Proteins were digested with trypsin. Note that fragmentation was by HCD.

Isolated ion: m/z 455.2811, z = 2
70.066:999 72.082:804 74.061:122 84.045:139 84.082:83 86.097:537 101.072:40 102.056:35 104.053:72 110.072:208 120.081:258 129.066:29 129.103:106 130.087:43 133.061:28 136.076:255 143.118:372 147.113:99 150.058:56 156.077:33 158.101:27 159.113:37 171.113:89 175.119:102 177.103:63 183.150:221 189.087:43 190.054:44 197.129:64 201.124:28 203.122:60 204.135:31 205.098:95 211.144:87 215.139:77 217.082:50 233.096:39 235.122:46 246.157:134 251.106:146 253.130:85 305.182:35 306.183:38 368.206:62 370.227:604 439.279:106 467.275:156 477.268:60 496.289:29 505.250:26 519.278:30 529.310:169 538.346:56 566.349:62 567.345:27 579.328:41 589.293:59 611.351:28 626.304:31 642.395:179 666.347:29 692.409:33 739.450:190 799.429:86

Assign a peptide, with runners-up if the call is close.
GLPLERPK (95%)

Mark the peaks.
- 70.066: immonium P
- 84.045: immonium E-H2O
- 84.082: immonium K-NH3
- 86.097: immonium L/I
- 102.056: immonium E
- 129.103: y1-H2O
- 130.087: y1-NH3
- 143.118: a2
- 147.113: y1
- 171.113: b2
- 183.150: internal-LP-CO
- 211.144: internal-LP
- 370.227: y6++
- 496.289: internal-PLER
- 529.310: y4
- 642.395: y5
- 739.450: y6